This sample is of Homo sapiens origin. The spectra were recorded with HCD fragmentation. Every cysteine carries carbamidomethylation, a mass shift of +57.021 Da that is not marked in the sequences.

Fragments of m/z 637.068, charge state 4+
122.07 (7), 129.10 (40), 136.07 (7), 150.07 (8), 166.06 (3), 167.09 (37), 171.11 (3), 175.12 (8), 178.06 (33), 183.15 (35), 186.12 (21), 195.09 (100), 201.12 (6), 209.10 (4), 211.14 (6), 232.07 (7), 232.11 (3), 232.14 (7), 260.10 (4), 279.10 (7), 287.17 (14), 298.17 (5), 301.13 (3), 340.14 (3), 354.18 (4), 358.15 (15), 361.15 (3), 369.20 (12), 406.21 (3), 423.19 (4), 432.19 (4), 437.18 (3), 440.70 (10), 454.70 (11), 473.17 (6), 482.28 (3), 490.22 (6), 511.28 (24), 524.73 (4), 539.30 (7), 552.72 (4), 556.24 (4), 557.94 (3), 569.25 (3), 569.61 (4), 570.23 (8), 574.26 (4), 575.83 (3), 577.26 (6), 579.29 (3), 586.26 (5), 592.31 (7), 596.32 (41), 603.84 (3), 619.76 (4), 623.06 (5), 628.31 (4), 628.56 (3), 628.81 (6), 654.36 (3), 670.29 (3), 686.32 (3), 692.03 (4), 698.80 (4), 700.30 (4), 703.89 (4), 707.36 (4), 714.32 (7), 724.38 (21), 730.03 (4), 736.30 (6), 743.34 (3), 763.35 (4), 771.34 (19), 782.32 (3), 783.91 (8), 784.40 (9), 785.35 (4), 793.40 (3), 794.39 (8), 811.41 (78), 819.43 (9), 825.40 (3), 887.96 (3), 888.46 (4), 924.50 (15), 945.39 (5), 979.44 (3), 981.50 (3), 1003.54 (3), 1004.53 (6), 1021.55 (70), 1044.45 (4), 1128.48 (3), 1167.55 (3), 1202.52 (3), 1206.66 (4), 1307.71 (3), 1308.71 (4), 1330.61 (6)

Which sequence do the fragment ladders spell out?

With a charge of 4+, the precursor at m/z 637.068 amounts to 2544.243 Da as a neutral molecule.

y ions: C-terminus first, starting mass water plus a proton (19.018):
y1 175.12: +156.10 = R
y2 232.14: +57.02 = G
y3 369.20: +137.06 = H
y4 482.28: +113.08 = L/I
y5 539.30: +57.02 = G
y6 596.32: +57.02 = G
y7 724.38: +128.06 = Q
y8 811.41: +87.03 = S
y9 924.50: +113.09 = L/I
y10 1021.55: +97.05 = P
y12 1206.66: +185.11 = a gap that may be G + K (this step gives no order)
y13 1307.71: +101.05 = T
Interval from the last y ion to the full peptide (MH+): 1237.54 = a gap, not read here

Series: b; read from: N-terminus; start: a proton (1.007):
b2 195.09: +194.08 = a gap that may be G + H (this step gives no order)
b3 358.15: +163.06 = Y
b4 473.17: +115.02 = D
b5 586.26: +113.09 = L/I
b6 700.30: +114.04 = N
b7 771.34: +71.04 = A
b9 979.44: +208.10 = a gap that may be A + H (this step gives no order)

Given the precursor mass, the b ion at 979.44 and the y ion at 1307.71 break bonds that are 259.11 apart: a gap that may be C(+57.02) + V, or M + Q (this step gives no order)

Combined: [194.08]YDLNA[208.10][259.11]T[185.11]PLSQGGLHGR. These steps give only the mass of each gap. L = Leu or Ile.

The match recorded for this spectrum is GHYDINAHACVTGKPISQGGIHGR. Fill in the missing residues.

194.08: GH, 194.080 by calculation
208.10: HA, 208.096 by calculation
259.11: C[+57.0215]V, 259.099 by calculation
185.11: GK, 185.116 by calculation
Calculated mass 2544.240 Da; observed 2544.243 Da.

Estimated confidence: 99%
Peak labels:
y1 +R 175.12
y2 +G 232.14
y3 +H 369.20
y4 +I 482.28
y5 +G 539.30
y6 +G 596.32
y7 +Q 724.38
y8 +S 811.41
y8++ 406.21
y9 +I 924.50
y10 +P 1021.55
y10++ 511.28
y12 +GK 1206.66
y12++ 603.84
y13 +T 1307.71
y13++ 654.36
y14++ +V 703.89
y15++ +C 783.91
y16++ +A 819.43
y17++ +H 887.96
y17+++ 592.31
y21+++ 730.03
b2 +GH 195.09
b3 +Y 358.15
b4 +D 473.17
b5 +I 586.26
b6 +N 700.30
b7 +A 771.34
b8++ +H 454.70
b9 +A 979.44
b9++ 490.22
b10++ +C 570.23
b11++ +V 619.76
b12++ +T 670.29
b13++ +G 698.80
y7-NH3 707.36
y7-NH3++ 354.18
y8-H2O 793.40
y8-NH3 794.39
y10-H2O 1003.54
y10-NH3 1004.53
b3-H2O 340.14
a2 167.09
a7 743.34
internal GI 171.11
internal PI-CO 183.15
internal GK 186.12
internal VT 201.12
internal AH 209.10
internal PI 211.14
internal AC 232.07
internal CV-CO 232.11
internal CV 260.10
internal YD 279.10
internal TGK 287.17
internal PIS 298.17
internal HY 301.13
internal CVT 361.15
internal ACVT 432.19
imm(Y) 136.07
y17++ isotope 888.46
y13 isotope 1308.71